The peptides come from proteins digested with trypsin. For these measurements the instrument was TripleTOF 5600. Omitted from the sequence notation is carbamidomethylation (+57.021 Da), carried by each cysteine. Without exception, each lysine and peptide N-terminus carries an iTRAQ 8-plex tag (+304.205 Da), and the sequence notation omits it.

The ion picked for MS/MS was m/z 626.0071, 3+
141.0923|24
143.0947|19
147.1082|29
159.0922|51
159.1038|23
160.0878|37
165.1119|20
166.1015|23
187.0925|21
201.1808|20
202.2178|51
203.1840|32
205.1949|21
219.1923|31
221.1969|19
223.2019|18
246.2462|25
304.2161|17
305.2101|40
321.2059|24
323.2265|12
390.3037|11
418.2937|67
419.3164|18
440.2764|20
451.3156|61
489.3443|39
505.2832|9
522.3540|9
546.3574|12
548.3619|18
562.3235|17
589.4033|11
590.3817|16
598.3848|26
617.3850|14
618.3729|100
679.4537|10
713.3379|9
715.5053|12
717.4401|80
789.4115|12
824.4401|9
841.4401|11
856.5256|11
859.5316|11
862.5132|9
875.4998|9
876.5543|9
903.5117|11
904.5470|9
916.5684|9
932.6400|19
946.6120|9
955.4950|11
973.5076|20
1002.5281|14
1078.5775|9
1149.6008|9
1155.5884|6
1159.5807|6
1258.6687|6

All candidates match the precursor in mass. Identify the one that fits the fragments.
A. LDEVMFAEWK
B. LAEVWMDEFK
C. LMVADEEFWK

The answer is LAEVWMDEFK, option B.

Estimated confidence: 0.99
Labelled peaks: 451.3156: y1+, 598.3848: y2+, 973.5076: y5+, 1159.5807: y6+, 1258.6687: y7+, 418.2937: b1+, 618.3729: b3+, 717.4401: b4+, 903.5117: b5+, 1149.6008: b7+, 824.4401: y4-H2O+, 955.4950: y5-H2O+, 390.3037: a1+, 590.3817: a3+, 159.0922: imm. W, 305.2101: intact tag